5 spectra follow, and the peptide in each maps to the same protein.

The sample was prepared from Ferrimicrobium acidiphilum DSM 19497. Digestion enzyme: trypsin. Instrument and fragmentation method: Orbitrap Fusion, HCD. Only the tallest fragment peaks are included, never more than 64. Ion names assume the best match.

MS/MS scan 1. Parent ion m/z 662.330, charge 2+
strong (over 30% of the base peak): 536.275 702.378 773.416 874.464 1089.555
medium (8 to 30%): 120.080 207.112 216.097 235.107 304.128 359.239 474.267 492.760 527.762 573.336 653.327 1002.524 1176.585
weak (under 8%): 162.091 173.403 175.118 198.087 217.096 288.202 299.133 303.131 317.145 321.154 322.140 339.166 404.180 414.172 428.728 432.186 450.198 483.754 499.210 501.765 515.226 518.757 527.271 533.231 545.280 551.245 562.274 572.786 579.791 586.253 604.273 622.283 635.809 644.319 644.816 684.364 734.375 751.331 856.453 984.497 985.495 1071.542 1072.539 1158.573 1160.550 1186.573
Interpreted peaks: y_1 +R at 175.118, y_2 +L at 288.202, y_3 +A at 359.239, y_4 +D at 474.267, y_5 +V at 573.336, y_6 +E at 702.378, y_7 +A at 773.416, y_8 +T at 874.464, y_9 +Q at 1002.524, y_9^2 at 501.765, y_10 +S at 1089.555, y_10^2 at 545.280, y_11 +S at 1176.585, b_2 +FS at 235.107, b_3 +S at 322.140, b_4 +Q at 450.198, b_5 +T at 551.245, b_6 +A at 622.283, b_7 +E at 751.331, y_6-H2O at 684.364, y_8-H2O at 856.453, y_8-H2O^2 at 428.728, y_9-NH3 at 985.495, y_9-H2O^2 at 492.760, y_10-H2O at 1071.542, y_10-H2O^2 at 536.275, y_11-H2O at 1158.573, y_11-H2O^2 at 579.791, b_2-H2O at 217.096, b_3-H2O at 304.128, b_4-H2O at 432.186, b_5-H2O at 533.231, b_6-H2O at 604.273, a_2 at 207.112, precursor-H2O^2 at 653.327, internal SQ-H2O at 198.087, internal SQ at 216.097, internal SQT-H2O at 299.133, internal SSQ at 303.131, internal SQT at 317.145, internal SSQT at 404.180, F immonium at 120.080, y_10-H2O 13C at 1072.539
Best candidate: FSSQTAEVDALR
Certainty: 99%

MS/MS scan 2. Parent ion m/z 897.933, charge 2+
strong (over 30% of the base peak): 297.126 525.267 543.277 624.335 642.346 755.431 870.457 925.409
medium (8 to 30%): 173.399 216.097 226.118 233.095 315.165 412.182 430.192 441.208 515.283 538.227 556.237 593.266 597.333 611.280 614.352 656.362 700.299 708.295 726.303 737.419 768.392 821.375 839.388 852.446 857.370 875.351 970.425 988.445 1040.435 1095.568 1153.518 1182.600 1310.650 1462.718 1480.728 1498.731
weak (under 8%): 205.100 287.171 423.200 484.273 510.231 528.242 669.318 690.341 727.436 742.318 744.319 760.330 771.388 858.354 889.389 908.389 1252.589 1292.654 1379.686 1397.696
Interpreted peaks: y_2 +MF at 297.126, y_6 at 700.299, y_8 +PQ at 925.409, y_9 +D at 1040.435, y_10 +L at 1153.518, y_11 +V at 1252.589, b_3 +SAG at 216.097, b_4 +V at 315.165, b_5 +D at 430.192, b_6 +L at 543.277, b_7 +V at 642.346, b_8 +L at 755.431, b_9 +D at 870.457, b_11 +PQ at 1095.568, b_12 +S at 1182.600, b_13 +Q at 1310.650, b_14 +S at 1397.696, b_15 +T at 1498.731, y_8-NH3 at 908.389, b_5-H2O at 412.182, b_6-H2O at 525.267, b_7-H2O at 624.335, b_8-H2O at 737.419, b_9-H2O at 852.446, b_13-H2O at 1292.654, b_14-H2O at 1379.686, a_4 at 287.171, a_6 at 515.283, a_7 at 614.352, a_8 at 727.436, internal TM-CO at 205.100, internal PQ at 226.118, internal TM at 233.095, internal PQSQ at 441.208, internal PQSQS at 528.242
Best candidate: SAGVDLVLDPQSQSTMF
Certainty: 99%

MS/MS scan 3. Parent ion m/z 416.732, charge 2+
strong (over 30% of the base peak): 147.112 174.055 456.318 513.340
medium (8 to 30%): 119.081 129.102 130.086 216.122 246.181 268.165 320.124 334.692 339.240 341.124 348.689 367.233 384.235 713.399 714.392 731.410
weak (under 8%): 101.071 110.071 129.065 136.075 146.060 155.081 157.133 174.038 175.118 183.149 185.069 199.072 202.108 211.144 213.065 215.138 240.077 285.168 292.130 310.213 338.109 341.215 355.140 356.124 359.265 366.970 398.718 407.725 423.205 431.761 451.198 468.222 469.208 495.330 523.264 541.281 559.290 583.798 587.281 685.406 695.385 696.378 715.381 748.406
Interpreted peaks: y_1 +K at 147.112, y_2 +V at 246.181, y_3 +L at 359.265, y_4 +P at 456.318, y_5 +G at 513.340, y_6 +W[Dioxidation] at 731.410, b_2 +TW[Dioxidation] at 320.124, b_5 +GPL at 587.281, y_1-H2O at 129.102, y_1-NH3 at 130.086, a_2 at 292.130, a_5 at 559.290, precursor-H2O^2 at 407.725, internal GP at 155.081, internal PL-CO at 183.149, internal PL at 211.144, internal GPL at 268.165, internal PLV at 310.213, internal GPLV at 367.233
Best candidate: TW[Dioxidation]GPLVK
Certainty: 90%

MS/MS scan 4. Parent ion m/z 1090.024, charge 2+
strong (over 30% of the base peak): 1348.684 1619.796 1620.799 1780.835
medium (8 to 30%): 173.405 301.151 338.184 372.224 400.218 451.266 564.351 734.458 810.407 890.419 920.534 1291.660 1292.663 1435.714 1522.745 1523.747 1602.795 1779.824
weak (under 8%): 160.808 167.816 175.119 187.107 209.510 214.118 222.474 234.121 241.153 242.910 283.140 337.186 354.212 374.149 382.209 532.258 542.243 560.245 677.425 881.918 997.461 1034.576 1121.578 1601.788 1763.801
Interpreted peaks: y_1 +R at 175.119, y_2 +Y at 338.184, y_3 +L at 451.266, y_4 +I at 564.351, y_6 +GI at 734.458, y_7 +W at 920.534, y_8 +N at 1034.576, y_10 +PC[Carbamidomethyl] at 1291.660, y_11 +G at 1348.684, y_12 +S at 1435.714, y_13 +S at 1522.745, y_14 +P at 1619.796, y_14^2 at 810.407, y_15 +C[Carbamidomethyl] at 1779.824, y_15^2 at 890.419, b_2 +SV at 187.107, b_4 +GG at 301.151, b_5 +V at 400.218, b_6 +C[Carbamidomethyl] at 560.245, y_14-H2O at 1601.788, b_4-H2O at 283.140, b_5-H2O at 382.209, b_6-H2O at 542.243, a_5 at 372.224, a_6 at 532.258, internal VGG at 214.118, internal GGVC[Carbamidomethyl] at 374.149, y_10 13C at 1292.663, y_13 13C at 1523.747, y_14-H2O 13C at 1602.795, y_14 13C at 1620.799, y_15 13C at 1780.835
Best candidate: SVGGVC[Carbamidomethyl]PSSGPC[Carbamidomethyl]NWGIILYR
Certainty: 99%

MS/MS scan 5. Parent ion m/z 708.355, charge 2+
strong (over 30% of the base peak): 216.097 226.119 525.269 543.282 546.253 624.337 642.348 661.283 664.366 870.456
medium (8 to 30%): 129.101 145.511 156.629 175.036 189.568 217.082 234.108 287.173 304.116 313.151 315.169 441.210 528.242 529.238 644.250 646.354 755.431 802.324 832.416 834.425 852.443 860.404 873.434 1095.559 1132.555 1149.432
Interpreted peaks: y_2 +QS at 234.108, y_5 +PQS at 546.253, y_6 +D at 661.283, y_8 +VL at 873.434, b_3 +SAG at 216.097, b_4 +V at 315.169, b_6 +DL at 543.282, b_7 +V at 642.348, b_8 +L at 755.431, b_9 +D at 870.456, b_11 +PQ at 1095.559, y_2-NH3 at 217.082, y_3-NH3 at 304.116, y_5-H2O at 528.242, y_6-NH3 at 644.250, b_6-H2O at 525.269, b_7-H2O at 624.337, b_9-H2O at 852.443, a_4 at 287.173, internal PQ at 226.119, internal PQS at 313.151, internal PQSQ at 441.210
Best candidate: SAGVDLVLDPQSQS
Certainty: 99%

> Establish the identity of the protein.
Bacterial extracellular solute-binding protein (FEAC_02050, A0A0D8FX36).

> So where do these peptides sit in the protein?
FSSQTAEVDALR (284-295), TWGPLVK (341-347), SAGVDLVLDPQSQS (470-483), SAGVDLVLDPQSQSTMF (470-486), SVGGVCPSSGPCNWGIILYR (487-506).

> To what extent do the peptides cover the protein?
56/605 residues (9%).